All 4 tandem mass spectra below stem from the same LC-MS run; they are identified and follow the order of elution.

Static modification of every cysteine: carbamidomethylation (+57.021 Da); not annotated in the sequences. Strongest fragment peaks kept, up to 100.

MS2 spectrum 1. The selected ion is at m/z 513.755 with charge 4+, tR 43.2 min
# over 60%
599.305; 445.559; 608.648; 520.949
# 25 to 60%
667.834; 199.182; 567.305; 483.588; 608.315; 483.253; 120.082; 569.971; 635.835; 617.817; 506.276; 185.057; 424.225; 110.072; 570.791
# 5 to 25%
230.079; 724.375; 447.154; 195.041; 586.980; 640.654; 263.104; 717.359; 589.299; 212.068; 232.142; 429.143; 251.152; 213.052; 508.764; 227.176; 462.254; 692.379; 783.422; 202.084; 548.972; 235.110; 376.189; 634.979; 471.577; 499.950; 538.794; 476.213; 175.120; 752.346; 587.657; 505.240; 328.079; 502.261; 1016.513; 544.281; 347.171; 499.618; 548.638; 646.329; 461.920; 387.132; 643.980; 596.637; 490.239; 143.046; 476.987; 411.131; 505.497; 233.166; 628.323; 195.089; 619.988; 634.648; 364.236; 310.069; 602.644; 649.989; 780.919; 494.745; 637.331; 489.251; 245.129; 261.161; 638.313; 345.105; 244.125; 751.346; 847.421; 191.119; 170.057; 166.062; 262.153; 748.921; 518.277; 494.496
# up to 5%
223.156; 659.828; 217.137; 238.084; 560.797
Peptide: DNDFLLHGHRPPM[Oxidation]PSFR, probability 99%
Calculated mass: 2050.9796 Da
Matched intensity: 65%
Backbone bonds with an ion: 12 of 16
Protein: Adiponectin receptor protein 2 (ADIPOR2, Q86V24)
Order not shown by the fragments: P11-M13, P14-F16
Marked peaks: 110.072 = imm. H, 120.082 = imm. F, 175.120 = y1, 195.089 = internal-HG, 199.182 = internal-LL-CO, 202.084 = a2, 212.068 = b2-H2O, 213.052 = b2-NH3, 223.156 = internal-LH-CO, 227.176 = internal-LL, 230.079 = b2, 233.166 = internal-FL-CO, 235.110 = internal-SF, 245.129 = y4-NH3 2+, 251.152 = internal-LH, 261.161 = internal-FL, 263.104 = internal-DF, 328.079 = b3-NH3, 345.105 = b3, 364.236 = internal-LLH, 376.189 = internal-DFL, 445.559 = y11 3+, 483.253 = y12 3+, 483.588 = y12 3+ isotope, 489.251 = y4-NH3, 502.261 = y8 2+, 506.276 = y4, 520.949 = y13 3+, 538.794 = y9-CH4SO 2+, 567.305 = y10-CH4SO 2+, 569.971 = y14 3+, 570.791 = y9 2+, 599.305 = y10 2+, 608.315 = y15 3+, 608.648 = y15 3+ isotope, 635.835 = y11-CH4SO 2+, 646.329 = y16 3+, 667.834 = y11 2+, 692.379 = y12-CH4SO 2+, 724.375 = y12 2+, 748.921 = y13-CH4SO 2+, 780.919 = y13 2+, 783.422 = y7-CH4SO, 847.421 = y7

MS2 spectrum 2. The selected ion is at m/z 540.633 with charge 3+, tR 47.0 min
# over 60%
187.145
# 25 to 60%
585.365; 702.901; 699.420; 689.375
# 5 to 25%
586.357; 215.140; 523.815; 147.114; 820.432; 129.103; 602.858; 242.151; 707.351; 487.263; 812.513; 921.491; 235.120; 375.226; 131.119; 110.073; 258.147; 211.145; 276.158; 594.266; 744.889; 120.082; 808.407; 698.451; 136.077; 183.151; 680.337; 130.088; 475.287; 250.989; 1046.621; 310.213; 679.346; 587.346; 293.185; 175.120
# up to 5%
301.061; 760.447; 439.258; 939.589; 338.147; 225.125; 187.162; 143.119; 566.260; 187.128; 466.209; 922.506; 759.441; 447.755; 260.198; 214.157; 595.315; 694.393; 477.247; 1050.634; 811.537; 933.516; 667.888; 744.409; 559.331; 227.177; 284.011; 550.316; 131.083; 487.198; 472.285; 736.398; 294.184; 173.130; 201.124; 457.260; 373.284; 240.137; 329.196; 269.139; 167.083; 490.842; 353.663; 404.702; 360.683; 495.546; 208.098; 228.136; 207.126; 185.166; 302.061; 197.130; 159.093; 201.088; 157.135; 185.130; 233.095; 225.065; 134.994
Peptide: TLAEHQQLIPLVEK at M+1, probability 90%
Calculated mass: 1617.9090 Da
Matched intensity: 54%
Backbone bonds with an ion: 10 of 13
Protein: Ubiquitin carboxyl-terminal hydrolase isozyme L5 (UCHL5, Q9Y5K5)
Order not shown by the fragments: A3-E4, H5-Q6, P10-L11
Marked peaks: 110.073 = imm. H, 129.103 = y1-H2O, 130.088 = y1-NH3, 147.114 = y1, 157.135 = internal-LA-CO, 183.151 = internal-IP-CO, 185.130 = internal-LA, 187.145 = a2, 197.130 = b2-H2O, 201.088 = internal-AE, 211.145 = internal-IP, 214.157 = internal-QL-CO, 215.140 = b2, 227.177 = internal-LI, 242.151 = internal-QL, 258.147 = y2-H2O, 276.158 = y2, 293.185 = y5 2+, 310.213 = internal-PLV, 338.147 = internal-AEH, 375.226 = y3, 404.702 = b7 2+, 439.258 = internal-PLVE, 466.209 = internal-AEHQ, 585.365 = y5, 602.858 = y10 2+, 680.337 = b6, 694.393 = y12-NH3 2+, 698.451 = y6, 702.901 = y12 2+, 759.441 = y13 2+, 808.407 = b7, 811.537 = y7, 921.491 = b8, 939.589 = y8, 1050.634 = y9-NH3

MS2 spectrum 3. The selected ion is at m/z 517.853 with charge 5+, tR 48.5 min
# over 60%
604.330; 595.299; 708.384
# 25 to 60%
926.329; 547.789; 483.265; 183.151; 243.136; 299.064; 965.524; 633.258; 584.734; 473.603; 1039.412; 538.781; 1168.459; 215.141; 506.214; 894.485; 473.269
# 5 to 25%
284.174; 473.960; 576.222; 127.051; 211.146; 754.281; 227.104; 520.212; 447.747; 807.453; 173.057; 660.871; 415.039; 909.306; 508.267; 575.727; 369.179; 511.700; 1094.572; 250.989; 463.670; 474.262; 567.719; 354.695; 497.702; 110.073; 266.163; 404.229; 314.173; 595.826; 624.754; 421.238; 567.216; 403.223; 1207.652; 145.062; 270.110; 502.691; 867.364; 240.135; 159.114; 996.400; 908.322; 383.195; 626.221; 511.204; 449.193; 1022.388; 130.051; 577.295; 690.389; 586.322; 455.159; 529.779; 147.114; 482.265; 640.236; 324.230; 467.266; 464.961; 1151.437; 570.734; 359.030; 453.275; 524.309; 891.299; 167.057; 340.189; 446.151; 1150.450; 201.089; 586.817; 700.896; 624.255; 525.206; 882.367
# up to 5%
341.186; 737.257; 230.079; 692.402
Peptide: GDNDSHQGDLEPILEASVLSSHHK, probability 99%
Calculated mass: 2584.2154 Da
Matched intensity: 77%
Backbone bonds with an ion: 18 of 23
Protein: Adiponectin receptor protein 2 (ADIPOR2, Q86V24)
Order not shown by the fragments: G1-D2, N3-H6, G8-D9
Marked peaks: 110.073 = imm. H, 145.062 = a2, 147.114 = y1, 173.057 = b2, 183.151 = internal-PI-CO, 201.089 = internal-EA, 211.146 = internal-PI, 215.141 = internal-LE-CO, 227.104 = internal-EP, 230.079 = internal-DN, 243.136 = internal-LE, 266.163 = y2-H2O, 284.174 = y2, 314.173 = internal-LEA, 324.230 = internal-PIL, 340.189 = internal-LEP, 354.695 = y6 2+, 403.223 = y11 3+, 404.229 = y7 2+, 421.238 = y3, 447.747 = y8 2+, 449.193 = internal-SSHH, 453.275 = internal-LEPI, 455.159 = b9-NH3 2+, 463.670 = b9 2+, 473.269 = y13 3+, 473.603 = y13 3+ isotope, 474.262 = y9-H2O 2+, 483.265 = y9 2+, 508.267 = y4, 511.204 = b10-H2O 2+, 511.700 = b10-NH3 2+, 520.212 = b10 2+, 524.309 = internal-PILEA, 538.781 = y10-H2O 2+, 547.789 = y10 2+, 575.727 = b11-H2O 2+, 576.222 = b11-NH3 2+, 584.734 = b11 2+, 595.299 = y5, 604.330 = y11 2+, 624.255 = b12-H2O 2+, 626.221 = b6, 633.258 = b12 2+, 660.871 = y12 2+, 708.384 = y6, 737.257 = b7-NH3, 754.281 = b7, 807.453 = y7, 894.485 = y8, 908.322 = b9-H2O, 909.306 = b9-NH3, 926.329 = b9, 965.524 = y9, 1022.388 = b10-NH3, 1039.412 = b10, 1094.572 = y10, 1150.450 = b11-H2O, 1151.437 = b11-NH3, 1168.459 = b11, 1207.652 = y11

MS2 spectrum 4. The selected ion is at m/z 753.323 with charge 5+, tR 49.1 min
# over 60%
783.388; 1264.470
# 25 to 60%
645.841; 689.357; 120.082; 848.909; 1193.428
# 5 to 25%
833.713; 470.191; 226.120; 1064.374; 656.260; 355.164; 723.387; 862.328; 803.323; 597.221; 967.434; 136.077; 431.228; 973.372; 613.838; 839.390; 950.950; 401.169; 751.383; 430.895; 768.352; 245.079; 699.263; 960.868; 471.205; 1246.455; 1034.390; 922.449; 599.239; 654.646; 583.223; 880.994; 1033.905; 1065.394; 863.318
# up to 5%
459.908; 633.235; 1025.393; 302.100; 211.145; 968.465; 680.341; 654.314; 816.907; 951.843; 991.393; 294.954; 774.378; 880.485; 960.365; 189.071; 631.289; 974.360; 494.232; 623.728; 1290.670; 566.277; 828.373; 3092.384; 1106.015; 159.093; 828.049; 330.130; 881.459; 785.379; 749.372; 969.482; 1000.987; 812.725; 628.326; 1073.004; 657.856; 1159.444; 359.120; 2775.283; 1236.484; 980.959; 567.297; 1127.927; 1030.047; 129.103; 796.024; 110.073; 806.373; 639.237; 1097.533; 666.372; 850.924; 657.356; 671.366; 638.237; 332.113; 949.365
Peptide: SSEEHEYSDEAPQEDEGFMGMSPLLQAHHAM[Oxidation]EK, probability 99%
Calculated mass: 3761.5556 Da
Matched intensity: 74%
Backbone bonds with an ion: 17 of 32
Protein: Adiponectin receptor protein 2 (ADIPOR2, Q86V24)
Order not shown by the fragments: S1-E6, D9-E10, P12-E14, D15-E16, P23-Q26, A30-K33
Marked peaks: 110.073 = imm. H, 120.082 = imm. F, 129.103 = y1-H2O, 136.077 = imm. Y, 189.071 = internal-MG, 211.145 = internal-PL, 226.120 = internal-PQ, 245.079 = internal-DE, 302.100 = internal-DEG, 332.113 = internal-SDE, 355.164 = internal-PQE, 430.895 = y11 3+, 431.228 = y11 3+ isotope, 459.908 = y12 3+, 470.191 = internal-PQED, 494.232 = y4, 566.277 = y15 3+, 567.297 = y5-CH4SO, 597.221 = b10 2+, 599.239 = internal-PQEDE, 613.838 = y11-CH4SO 2+, 623.728 = b11-H2O 2+, 631.289 = y5, 645.841 = y11 2+, 656.260 = internal-PQEDEG, 657.356 = y12-CH4SO 2+, 657.856 = y12-CH4SO 2+ isotope, 689.357 = y12 2+, 699.263 = b6, 751.383 = y14-CH4SO 2+, 768.352 = y6, 774.378 = y14-H2O 2+, 783.388 = y14 2+, 816.907 = y15-CH4SO 2+, 833.713 = y22 3+, 839.390 = y7, 848.909 = y15 2+, 862.328 = b7, 922.449 = y16 2+, 949.365 = b8, 950.950 = y17 2+, 951.843 = b17-NH3 2+, 960.365 = b17 2+, 960.868 = b17 2+ isotope, 1025.393 = b18-NH3 2+, 1033.905 = b18 2+, 1073.004 = y19 2+, 1127.927 = b20 2+, 1193.428 = b10, 1246.455 = b11-H2O, 1264.470 = b11, 1290.670 = y11

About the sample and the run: The sample was obtained from Homo sapiens. The protein sample was treated with trypsin for digestion. Peptides were fragmented with HCD.